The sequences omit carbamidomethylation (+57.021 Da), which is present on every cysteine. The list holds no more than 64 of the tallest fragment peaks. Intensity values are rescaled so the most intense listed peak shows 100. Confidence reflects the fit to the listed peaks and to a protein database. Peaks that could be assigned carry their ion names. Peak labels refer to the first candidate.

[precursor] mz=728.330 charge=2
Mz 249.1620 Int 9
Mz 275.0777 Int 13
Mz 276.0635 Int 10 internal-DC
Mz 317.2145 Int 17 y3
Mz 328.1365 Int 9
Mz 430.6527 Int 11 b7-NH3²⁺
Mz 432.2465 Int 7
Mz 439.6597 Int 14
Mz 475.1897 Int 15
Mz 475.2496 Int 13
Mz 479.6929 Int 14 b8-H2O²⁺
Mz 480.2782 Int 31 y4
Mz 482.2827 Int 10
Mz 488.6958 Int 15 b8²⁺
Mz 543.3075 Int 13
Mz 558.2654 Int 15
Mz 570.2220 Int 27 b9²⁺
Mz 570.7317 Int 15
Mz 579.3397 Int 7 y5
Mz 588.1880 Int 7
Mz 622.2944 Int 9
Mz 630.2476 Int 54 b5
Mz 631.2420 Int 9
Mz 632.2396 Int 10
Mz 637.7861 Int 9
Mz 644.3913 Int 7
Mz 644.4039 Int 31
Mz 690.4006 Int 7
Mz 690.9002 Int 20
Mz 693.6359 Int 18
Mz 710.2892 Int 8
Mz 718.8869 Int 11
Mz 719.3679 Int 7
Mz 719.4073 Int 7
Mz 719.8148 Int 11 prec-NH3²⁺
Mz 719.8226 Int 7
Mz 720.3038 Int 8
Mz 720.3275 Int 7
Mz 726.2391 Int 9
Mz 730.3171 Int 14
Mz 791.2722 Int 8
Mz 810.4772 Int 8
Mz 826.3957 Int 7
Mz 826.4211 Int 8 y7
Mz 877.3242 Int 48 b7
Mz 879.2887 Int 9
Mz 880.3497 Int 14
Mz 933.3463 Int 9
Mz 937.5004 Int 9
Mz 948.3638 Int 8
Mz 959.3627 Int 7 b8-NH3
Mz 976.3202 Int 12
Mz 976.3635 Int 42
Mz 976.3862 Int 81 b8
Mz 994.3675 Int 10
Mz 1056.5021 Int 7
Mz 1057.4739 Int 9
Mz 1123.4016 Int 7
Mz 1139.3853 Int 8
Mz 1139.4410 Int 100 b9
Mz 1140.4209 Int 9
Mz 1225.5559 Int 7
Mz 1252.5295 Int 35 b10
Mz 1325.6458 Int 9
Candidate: REDNDCSVYIGK (prob. 90%)
Chemical formula: C59H94N18O23S; Intensity explained: 47%; Backbone bonds with an ion: 5 of 11; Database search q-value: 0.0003; From protein: DNA/RNA-binding protein Alba (albA, A0ABY6HSQ8); Location: 20-31; Observed mass: 1454.645 Da; Order not fixed by the main ion series: R1-D5, C6-S7, G11-K12

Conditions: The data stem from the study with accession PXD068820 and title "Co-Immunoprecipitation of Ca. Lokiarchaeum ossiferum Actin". The analysed material came from Candidatus Lokiarchaeum ossiferum. The proteins were cleaved with trypsin. These spectra were measured on timsTOF HT.